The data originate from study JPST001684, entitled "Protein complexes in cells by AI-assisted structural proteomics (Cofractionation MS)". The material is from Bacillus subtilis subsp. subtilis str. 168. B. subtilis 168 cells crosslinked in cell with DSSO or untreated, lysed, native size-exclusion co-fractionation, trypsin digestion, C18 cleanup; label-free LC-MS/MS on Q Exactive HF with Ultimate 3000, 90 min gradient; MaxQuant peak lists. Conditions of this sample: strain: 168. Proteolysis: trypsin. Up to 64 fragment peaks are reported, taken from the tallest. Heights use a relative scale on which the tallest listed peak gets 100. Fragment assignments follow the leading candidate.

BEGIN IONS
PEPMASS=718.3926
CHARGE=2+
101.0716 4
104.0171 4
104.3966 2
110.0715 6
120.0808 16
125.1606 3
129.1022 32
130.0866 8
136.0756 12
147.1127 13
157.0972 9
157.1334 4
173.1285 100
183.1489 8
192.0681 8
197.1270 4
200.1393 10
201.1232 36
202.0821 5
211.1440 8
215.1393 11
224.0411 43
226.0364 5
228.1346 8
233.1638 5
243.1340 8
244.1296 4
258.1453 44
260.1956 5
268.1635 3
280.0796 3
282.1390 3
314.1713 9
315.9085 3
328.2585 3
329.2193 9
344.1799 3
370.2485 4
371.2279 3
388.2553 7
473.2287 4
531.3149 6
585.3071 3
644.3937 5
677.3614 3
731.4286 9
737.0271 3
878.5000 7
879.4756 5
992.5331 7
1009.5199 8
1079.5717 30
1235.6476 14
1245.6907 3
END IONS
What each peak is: 147.1127 y1, 260.1956 y2, 388.2553 y3, 531.3149 y4, 644.3937 y5, 731.4286 y6, 878.5000 y7, 992.5331 y8, 1079.5717 y9, 1235.6476 y11, 201.1232 b2, 258.1453 b3, 129.1022 y1-18, 130.0866 y1-17, 371.2279 y3-17, 173.1285 a2, 157.0972 int(GV), 202.0821 int(SN), 244.1296 int(GVS), 344.1799 int(SLE(me)), 101.0716 imm. Q, 120.0808 imm. F
Peptide matches:
1. SIGVSNFSLE(me)QLK (prob. 90%)
PTMs: methylation on E10 | Formula: C64H106N16O21 | Intensity explained: 63% | Bond coverage: 11 of 12 | Taxon: Bacillus subtilis | Order not fixed by the main ion series: S1-I2